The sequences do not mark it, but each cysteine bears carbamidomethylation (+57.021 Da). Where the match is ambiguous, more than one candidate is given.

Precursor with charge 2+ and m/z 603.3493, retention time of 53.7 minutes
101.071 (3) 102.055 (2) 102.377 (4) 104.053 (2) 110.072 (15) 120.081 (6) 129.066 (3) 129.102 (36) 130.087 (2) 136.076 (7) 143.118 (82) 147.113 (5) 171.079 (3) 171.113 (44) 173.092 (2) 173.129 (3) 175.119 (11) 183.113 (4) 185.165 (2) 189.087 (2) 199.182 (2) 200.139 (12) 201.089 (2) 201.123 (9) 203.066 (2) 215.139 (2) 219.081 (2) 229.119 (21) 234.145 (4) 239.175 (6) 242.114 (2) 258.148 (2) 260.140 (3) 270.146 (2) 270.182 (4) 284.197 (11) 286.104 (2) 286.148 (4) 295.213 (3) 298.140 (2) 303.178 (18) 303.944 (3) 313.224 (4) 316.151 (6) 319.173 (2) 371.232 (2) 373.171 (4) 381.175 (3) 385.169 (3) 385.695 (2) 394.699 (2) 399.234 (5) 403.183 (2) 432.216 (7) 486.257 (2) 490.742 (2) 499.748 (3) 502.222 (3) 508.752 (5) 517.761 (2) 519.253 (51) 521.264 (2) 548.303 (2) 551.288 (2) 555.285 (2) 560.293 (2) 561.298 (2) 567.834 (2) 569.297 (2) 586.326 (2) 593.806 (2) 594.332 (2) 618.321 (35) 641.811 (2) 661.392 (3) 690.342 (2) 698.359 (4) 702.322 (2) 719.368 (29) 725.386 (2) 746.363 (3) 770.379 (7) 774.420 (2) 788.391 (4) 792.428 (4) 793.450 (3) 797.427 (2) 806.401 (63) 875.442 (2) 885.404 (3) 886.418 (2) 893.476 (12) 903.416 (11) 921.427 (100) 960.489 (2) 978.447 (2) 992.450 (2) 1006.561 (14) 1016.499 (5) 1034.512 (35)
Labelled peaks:
  104.053 imm M
  129.102 y1-H2O
  130.087 y1-NH3
  147.113 y1
  183.113 b2-NH3
  200.139 b2
  234.145 y2
  295.213 b3-H2O
  313.224 b3
  548.303 y5
  567.834 y10^2
  661.392 y6
  774.420 y7-H2O
  792.428 y7
  893.476 y8
  1006.561 y9
What it could be: {"AKLTMLNTVSK": "probable"}
Elemental formula: C52H96N14O16S
Share of listed intensity explained: 13%
Bond coverage: 8 of 10
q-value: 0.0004
Taxon: Mus musculus
Order taken from the database: N7-V9
Probably mixed in: GIIDSTVSEQR [z=2] - b2 171.113, y1 175.119, b3 284.197, y2 303.178, b5 486.257, y4 519.253, y5 618.321, y6 719.368, y7 806.401, y8 921.427, y9 1034.512

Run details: The sample derives from Mus musculus. Proximal and distal colonic epithelium of healthy wild-type mice were compared using a combined metabolomics, lipidomics and proteomics workflow. Each colon region was sampled from four mice in three biopsies each. The proteomics data are label-free. The sample: genotype: wild type; health: healthy. Peptides were produced with trypsin as the protease. Instrument = Q Exactive HF-X; fragmentation = HCD.